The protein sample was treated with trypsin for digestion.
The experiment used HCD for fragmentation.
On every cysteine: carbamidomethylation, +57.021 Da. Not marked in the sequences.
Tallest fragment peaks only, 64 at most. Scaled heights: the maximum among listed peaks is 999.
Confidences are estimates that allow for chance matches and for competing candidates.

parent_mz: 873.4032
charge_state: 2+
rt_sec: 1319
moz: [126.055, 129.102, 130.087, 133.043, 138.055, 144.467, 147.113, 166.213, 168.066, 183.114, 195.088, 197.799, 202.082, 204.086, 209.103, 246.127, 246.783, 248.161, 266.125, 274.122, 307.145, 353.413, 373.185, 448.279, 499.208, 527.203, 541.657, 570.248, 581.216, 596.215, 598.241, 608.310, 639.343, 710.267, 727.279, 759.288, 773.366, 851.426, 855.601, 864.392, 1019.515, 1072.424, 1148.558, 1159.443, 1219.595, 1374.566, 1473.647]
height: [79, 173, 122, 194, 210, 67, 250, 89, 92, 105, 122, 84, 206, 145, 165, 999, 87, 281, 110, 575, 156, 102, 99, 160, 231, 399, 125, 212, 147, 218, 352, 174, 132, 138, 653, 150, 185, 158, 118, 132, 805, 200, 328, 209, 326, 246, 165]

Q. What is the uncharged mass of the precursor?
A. 1744.792 Da, where the mass equals 2 times (m/z − 1.00728).

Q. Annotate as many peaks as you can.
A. 147.11 y1 +K | 248.16 y2 +T | 448.28 y4 +SL | 608.31 y5 +C | 851.43 y8 +SGV | 1019.52 y10 +PA | 1148.56 y11 +E | 1219.60 y12 +A | 202.08 b2 +SN | 527.20 b5 +MGH | 598.24 b6 +A | 727.28 b7 +E | 129.10 y1-H2O | 130.09 y1-NH3 | 581.22 b6-NH3 | 710.27 b7-NH3 | 499.21 a5 | 570.25 a6 | 864.39 precursor-H2O++ | 195.09 internal-GH | 209.10 internal-HA | 266.13 internal-GHA | 133.04 C(cam) immonium

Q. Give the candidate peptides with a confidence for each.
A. SNMGHAEPASGVCSLTK (prob. 99%)

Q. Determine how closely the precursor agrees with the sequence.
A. The calculated m/z is 873.4009, so the error is +2.6 ppm.

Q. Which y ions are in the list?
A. y1, y2, y4, y5, y8, y10, y11 and y12.